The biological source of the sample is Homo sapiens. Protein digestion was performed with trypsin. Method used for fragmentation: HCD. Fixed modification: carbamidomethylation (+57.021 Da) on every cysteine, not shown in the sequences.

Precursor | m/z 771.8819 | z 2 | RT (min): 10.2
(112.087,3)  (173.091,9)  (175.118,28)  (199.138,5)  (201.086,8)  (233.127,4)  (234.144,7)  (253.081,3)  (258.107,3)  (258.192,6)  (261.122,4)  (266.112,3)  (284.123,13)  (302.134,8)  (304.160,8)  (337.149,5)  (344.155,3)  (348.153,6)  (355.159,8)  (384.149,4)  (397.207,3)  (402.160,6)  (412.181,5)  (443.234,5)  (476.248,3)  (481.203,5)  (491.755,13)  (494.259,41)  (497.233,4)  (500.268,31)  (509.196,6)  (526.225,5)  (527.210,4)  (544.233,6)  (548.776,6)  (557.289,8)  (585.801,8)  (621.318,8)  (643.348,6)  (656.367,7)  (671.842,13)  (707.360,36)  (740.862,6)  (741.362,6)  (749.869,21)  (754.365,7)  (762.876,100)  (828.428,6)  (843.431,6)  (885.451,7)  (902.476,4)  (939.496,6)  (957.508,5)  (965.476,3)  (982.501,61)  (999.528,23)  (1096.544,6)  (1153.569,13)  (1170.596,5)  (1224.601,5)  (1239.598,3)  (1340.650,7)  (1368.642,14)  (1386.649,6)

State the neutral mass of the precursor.
1541.749 Da, i.e. (m/z − 1.00728) × 2.

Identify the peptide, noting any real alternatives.
EATAGNPGGQTVRER (99%)

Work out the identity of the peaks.
y1 at 175.118, y2 at 304.160, y8 at 902.476, y9 at 999.528, y9++ at 500.268, y10++ at 557.289, y11 at 1170.596, y11++ at 585.801, y12++ at 621.318, y13++ at 671.842, y14++ at 707.360, b2 at 201.086, b3 at 302.134, b6 at 544.233, b13 at 1239.598, b14 at 1368.642, y3-NH3 at 443.234, y5-NH3 at 643.348, y7-NH3 at 828.428, y8-NH3 at 885.451, y9-NH3 at 982.501, y9-NH3++ at 491.755, y10-NH3 at 1096.544, y10-NH3++ at 548.776, y11-NH3 at 1153.569, y12-NH3 at 1224.601, b3-H2O at 284.123, b4-H2O at 355.159, b5-H2O at 412.181, b6-H2O at 526.225, b6-NH3 at 527.210, a2 at 173.091, a14 at 1340.650, precursor-H2O++ at 762.876, TAGN internal at 344.155, imm(R-NH3) at 112.087

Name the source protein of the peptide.
Multifunctional protein CAD (CAD, P27708), residues 359 to 373.